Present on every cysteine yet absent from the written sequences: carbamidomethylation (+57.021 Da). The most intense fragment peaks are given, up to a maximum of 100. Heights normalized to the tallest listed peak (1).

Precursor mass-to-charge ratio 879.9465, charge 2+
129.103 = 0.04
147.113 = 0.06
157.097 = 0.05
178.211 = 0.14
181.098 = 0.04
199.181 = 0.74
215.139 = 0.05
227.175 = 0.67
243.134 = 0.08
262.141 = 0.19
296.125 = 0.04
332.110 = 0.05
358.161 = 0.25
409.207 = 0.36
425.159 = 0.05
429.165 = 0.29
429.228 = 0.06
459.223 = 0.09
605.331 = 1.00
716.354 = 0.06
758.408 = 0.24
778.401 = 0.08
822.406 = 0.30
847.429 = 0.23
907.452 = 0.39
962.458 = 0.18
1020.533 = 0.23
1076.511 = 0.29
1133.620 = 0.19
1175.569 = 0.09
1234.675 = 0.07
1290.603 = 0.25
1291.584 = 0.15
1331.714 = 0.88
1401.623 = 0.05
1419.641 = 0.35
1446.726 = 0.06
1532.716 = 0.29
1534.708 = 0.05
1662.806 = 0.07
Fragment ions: y1-H2O 129.103; y1 147.113; a2 199.181; int IE-CO 215.139; b2 227.175; int IE 243.134; y2 262.141; int IED 358.161; y3 409.207; int PVFD 459.223; y5 605.331; y6-NH3 716.354; y7 847.429; y8 962.458; y9 1076.511; y10 1175.569; y11 1290.603; y12-H2O 1401.623; y12 1419.641; y13 1532.716
Peptide call: IIIEDVNDNQPVFDK
Estimated probability: 99%
Monoisotopic mass: 1757.8836 Da | Mass error: -2.9 ppm | Intensity explained: 61% | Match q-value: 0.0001 | Species: Trichoplusia ni | Measured neutral mass: 1757.878 Da

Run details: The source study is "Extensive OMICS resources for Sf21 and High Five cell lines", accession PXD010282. The study's record names Spodoptera frugiperda and Trichoplusia ni. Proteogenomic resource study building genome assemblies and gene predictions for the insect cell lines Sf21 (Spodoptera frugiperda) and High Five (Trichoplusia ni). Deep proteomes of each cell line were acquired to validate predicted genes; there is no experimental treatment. Sample conditions: strain: High Five; material: cells; extract: tryptic peptides, high pH reversed-phase prefractionated; method: MaxQuant Andromeda peak list, HCD FTMS. Proteins were subjected to digestion with trypsin. Note that fragments of known charge are reported as if singly charged.